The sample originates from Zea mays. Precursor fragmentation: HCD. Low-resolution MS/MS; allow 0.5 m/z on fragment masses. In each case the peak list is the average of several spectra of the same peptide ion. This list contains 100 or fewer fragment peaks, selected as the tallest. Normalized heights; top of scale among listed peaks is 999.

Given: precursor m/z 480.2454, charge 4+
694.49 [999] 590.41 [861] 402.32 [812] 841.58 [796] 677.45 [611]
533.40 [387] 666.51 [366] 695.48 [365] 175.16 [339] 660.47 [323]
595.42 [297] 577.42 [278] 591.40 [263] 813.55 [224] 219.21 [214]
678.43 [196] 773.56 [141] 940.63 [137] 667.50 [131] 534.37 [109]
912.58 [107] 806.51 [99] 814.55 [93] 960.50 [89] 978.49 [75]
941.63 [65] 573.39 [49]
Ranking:
* RHTLSVFVGDESGMINR, probability 0.99
Calculated monoisotopic mass: 1916.9527 Da; Bonds covered: 10 of 16
Peak labels:
ion	m/z
y1	175.16
y3	402.32
y4	533.40
y5	590.41
y6	677.45
y7	806.51
y9	978.49
b5	595.42
b6	694.49
b7	841.58
b8	940.63
y5-NH3	573.39
y9-H2O	960.50
b5-H2O	577.42
a6	666.51
a8	912.58
y4 isotope	534.37
y5 isotope	591.40
y6 isotope	678.43
b6 isotope	695.48
b8 isotope	941.63